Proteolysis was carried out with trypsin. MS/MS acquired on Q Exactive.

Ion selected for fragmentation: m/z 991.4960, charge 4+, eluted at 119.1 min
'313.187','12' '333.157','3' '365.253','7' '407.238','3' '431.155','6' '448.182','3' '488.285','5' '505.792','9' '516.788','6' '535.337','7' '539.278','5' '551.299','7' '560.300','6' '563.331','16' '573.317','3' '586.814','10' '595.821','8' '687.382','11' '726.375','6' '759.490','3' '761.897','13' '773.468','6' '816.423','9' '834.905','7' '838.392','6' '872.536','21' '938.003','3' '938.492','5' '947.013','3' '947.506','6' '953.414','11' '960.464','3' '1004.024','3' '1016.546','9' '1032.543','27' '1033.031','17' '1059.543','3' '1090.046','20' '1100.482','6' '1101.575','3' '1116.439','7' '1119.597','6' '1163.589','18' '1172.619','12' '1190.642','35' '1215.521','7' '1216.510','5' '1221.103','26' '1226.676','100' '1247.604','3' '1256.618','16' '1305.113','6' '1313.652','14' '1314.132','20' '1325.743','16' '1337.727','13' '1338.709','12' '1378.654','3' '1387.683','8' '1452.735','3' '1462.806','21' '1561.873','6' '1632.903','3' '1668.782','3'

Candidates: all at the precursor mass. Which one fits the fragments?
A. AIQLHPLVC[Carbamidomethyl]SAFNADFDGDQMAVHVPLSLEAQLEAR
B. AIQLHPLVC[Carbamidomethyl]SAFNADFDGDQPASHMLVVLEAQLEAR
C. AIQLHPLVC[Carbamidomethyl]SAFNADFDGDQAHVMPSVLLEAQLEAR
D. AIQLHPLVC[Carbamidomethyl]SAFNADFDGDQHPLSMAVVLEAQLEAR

A fits best. b and y ions that find a matching peak: 28 for A, 22 for B, 23 for C and 22 for D.

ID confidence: confident
Matched peaks: 313.19 (b3), 333.16 (internal AFN), 407.24 (internal AVHV), 448.18 (internal FNAD), 488.29 (y4), 516.79 (b9²⁺), 535.34 (a5), 551.30 (b10-H2O²⁺), 560.30 (b10²⁺), 563.33 (b5), 586.81 (b11-H2O²⁺), 595.82 (b11²⁺), 687.38 (y6), 726.38 (b13²⁺), 761.90 (b14²⁺), 773.47 (b7), 816.42 (y7), 872.54 (b8), 938.00 (y17-NH3²⁺), 1004.02 (y18²⁺), 1016.55 (y9), 1032.54 (y19²⁺), 1090.05 (y20²⁺), 1101.58 (b10-H2O), 1119.60 (b10), 1163.59 (y21²⁺), 1172.62 (b11-H2O), 1190.64 (b11), 1221.10 (y22²⁺), 1226.68 (y11), 1247.60 (y23-H2O²⁺), 1256.62 (y23²⁺), 1305.11 (y24-NH3²⁺), 1313.65 (y24²⁺), 1325.74 (y12), 1337.73 (b12), 1378.65 (y25-NH3²⁺), 1462.81 (y13), 1561.87 (y14), 1632.90 (y15)